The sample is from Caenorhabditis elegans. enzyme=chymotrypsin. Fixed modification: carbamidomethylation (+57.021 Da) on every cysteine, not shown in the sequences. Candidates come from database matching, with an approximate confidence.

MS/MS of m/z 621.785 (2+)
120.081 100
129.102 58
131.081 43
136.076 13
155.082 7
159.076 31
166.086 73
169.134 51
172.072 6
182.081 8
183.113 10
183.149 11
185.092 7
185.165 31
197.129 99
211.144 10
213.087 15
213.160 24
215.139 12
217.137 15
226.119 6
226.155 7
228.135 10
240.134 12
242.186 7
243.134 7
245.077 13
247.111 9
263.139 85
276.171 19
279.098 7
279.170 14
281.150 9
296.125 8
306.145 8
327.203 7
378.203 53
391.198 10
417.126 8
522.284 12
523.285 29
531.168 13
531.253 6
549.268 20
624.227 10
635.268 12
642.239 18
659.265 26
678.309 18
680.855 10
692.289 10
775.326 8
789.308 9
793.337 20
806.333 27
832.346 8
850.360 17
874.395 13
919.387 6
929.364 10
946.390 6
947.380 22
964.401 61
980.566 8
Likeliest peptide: SAFKDEDGNIF
Chance of being right: 99%
Mods: none; Elemental formula: C55H79N13O20; Intensity explained: 36%; Bond coverage: 8 of 10; Residues whose order the peaks leave open: S1-A2, K4-D5
Identified fragments: [(120.081, "imm F"), (131.081, "a2"), (159.076, "b2"), (166.086, "y1"), (279.170, "y2"), (306.145, "b3"), (391.198, "internal-FKD"), (417.126, "internal-DEDG"), (531.253, "b5-H2O"), (549.268, "b5"), (678.309, "b6"), (775.326, "b7-H2O"), (793.337, "b7"), (832.346, "b8-H2O"), (850.360, "b8"), (946.390, "b9-H2O"), (947.380, "b9-NH3"), (964.401, "b9")]